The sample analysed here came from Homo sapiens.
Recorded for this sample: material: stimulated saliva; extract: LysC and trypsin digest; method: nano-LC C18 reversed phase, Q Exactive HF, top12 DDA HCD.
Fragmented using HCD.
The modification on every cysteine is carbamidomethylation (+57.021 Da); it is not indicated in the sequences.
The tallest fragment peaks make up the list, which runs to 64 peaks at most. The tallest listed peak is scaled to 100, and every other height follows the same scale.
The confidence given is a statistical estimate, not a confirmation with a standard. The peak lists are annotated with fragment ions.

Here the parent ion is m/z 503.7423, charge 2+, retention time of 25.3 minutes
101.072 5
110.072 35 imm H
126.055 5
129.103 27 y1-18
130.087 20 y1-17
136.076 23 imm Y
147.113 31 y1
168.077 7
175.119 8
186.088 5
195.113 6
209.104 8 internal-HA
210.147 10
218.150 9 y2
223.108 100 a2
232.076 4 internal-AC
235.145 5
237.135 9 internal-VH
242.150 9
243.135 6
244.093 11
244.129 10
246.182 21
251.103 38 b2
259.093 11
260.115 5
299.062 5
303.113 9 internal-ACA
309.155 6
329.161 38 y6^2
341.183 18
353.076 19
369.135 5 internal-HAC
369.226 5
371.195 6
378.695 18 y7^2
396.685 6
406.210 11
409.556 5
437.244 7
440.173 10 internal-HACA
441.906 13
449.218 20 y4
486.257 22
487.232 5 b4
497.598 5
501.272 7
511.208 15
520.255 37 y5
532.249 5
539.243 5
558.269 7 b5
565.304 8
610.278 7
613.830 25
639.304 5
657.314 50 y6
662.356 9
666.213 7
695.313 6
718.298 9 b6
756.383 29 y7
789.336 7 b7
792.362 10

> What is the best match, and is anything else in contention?
#1 SYVHACAAK (prob. 99%)

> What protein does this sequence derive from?
Mucin-5AC (MUC5AC, P98088), residues 677 to 685; number of other genes with the same peptide: 1.

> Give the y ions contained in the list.
y1, y2, y4, y5, y6 and y7.

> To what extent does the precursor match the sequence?
Calculation gives m/z 503.7424, hence an error of -0.2 ppm.